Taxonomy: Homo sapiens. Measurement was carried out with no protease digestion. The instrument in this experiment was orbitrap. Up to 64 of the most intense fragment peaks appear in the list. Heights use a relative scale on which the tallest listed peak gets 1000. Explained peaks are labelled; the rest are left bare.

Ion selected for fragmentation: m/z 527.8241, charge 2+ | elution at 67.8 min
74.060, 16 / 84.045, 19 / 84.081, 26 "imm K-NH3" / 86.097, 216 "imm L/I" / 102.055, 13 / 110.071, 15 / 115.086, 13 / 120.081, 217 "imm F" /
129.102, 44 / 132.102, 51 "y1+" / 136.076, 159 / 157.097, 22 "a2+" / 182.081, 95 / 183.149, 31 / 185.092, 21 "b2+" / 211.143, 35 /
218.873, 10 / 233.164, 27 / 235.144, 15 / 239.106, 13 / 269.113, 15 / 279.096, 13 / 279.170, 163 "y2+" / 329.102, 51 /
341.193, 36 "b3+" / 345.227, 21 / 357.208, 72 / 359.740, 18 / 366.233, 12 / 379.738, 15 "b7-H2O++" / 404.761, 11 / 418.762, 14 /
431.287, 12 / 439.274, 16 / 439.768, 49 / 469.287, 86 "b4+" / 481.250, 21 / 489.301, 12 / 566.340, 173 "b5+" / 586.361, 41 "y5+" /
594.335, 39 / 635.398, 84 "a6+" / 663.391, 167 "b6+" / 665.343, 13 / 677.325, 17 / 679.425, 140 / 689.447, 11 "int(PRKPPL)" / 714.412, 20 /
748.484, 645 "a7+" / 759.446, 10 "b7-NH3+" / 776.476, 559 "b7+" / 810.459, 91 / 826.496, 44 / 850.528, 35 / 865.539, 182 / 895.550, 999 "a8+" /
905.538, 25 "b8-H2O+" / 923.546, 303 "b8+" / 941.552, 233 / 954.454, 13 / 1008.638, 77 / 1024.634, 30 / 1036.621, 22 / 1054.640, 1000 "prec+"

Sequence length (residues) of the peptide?
Residues: 9.

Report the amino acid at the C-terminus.
Leucine or isoleucine [L/I].

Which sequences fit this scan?
SPRKPPLFL
ID confidence: 0.99

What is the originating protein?
Rhotekin-2 (RTKN2, Q8IZC4), residues 412 to 420.

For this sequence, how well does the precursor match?
Against the calculated m/z of 527.8240, the error is +0.1 ppm.

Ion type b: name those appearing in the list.
b2, b3, b4, b5, b6, b7 and b8.

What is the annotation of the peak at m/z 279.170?
The peak at m/z 279.170 is the ion y2+, which here means the last 2 residues (FL), charge 1+.